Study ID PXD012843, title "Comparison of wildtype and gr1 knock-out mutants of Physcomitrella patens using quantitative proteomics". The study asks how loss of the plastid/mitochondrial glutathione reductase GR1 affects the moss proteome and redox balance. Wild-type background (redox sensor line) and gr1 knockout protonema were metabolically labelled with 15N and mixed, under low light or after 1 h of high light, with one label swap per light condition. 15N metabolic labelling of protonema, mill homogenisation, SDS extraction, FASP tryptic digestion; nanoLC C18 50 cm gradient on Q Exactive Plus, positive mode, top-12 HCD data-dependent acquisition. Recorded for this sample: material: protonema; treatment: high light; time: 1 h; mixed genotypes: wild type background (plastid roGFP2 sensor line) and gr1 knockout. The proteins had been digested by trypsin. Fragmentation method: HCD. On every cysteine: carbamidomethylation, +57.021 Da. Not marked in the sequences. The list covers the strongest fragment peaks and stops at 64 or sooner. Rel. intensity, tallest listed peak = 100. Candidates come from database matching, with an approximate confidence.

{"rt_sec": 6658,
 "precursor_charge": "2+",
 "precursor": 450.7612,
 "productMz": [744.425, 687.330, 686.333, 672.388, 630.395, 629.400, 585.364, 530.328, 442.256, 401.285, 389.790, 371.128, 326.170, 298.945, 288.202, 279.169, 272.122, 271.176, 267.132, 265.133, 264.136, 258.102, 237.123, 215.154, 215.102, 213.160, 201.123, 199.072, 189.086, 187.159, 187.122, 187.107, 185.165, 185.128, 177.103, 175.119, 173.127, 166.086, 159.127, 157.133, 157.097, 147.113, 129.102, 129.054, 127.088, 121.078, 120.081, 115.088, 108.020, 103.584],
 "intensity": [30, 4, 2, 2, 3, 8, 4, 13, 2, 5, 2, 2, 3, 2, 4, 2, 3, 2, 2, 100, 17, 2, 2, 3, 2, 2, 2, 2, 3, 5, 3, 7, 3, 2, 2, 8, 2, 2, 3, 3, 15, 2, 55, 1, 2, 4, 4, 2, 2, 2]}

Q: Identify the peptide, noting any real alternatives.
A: GVDVELIR
Match probability: 0.99

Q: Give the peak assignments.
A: 129.102 a2 | 157.097 b2 | 175.119 y1 | 187.107 int VD-CO | 215.102 int VD | 271.176 y2-NH3 | 272.122 b3 | 288.202 y2 | 401.285 y3 | 530.328 y4 | 629.400 y5 | 744.425 y6

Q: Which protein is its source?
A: uracil phosphoribosyltransferase (LOC112286473, A0A2K1K4D0), residues 237 to 244.